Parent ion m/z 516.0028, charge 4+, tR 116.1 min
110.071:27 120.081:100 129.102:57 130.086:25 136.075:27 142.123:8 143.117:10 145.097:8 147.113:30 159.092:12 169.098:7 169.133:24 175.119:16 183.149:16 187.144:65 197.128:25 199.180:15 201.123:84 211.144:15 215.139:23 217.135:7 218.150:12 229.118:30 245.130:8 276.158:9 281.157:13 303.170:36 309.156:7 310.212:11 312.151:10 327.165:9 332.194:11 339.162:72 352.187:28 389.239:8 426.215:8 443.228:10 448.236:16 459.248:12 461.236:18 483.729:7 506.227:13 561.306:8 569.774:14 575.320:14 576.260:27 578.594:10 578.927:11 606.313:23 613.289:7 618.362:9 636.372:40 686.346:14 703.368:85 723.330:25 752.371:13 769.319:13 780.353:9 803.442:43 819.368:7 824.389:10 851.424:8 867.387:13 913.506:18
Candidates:
1) ITLPVDFVTADKFDENAK, carrying a potassium ion in place of a proton (+37.956 Da) at an undetermined site: 90%
Protein: Phosphoglycerate kinase 1 (Pgk1, P09411)
Location: 280-297
Taxon: Mus musculus
Assigned peaks: 147.113 [y1+ +K], 218.150 [y2+ +A], 332.194 [y3+ +N], 461.236 [y4+ +E], 576.260 [y5+ +D], 723.330 [y6+ +F], 851.424 [y7+ +K], 426.215 [y7++], 483.729 [y8++ +D], 569.774 [y10++ +TA], 769.319 [y13++ +D[+37.9559]FV], 867.387 [y15++ +PV], 578.594 [y15+++], 215.139 [b2+ +IT], 824.389 [b7+], 129.102 [y1-H2O+], 130.086 [y1-NH3+], 201.123 [y2-NH3+], 443.228 [y4-H2O+], 197.128 [b2-H2O+], 310.212 [b3-H2O+], 187.144 [a2+], 183.149 [LP-CO internal], 211.144 [LP internal], 506.227 [DKFD internal], 120.081 [immonium F], 578.927 [y15+++ 13C]

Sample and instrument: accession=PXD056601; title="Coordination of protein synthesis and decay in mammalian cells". The sample was sourced from Mus musculus. The proteins were cleaved with trypsin. Mass spectrometer: Orbitrap Exploris 480. Fragmentation method: HCD.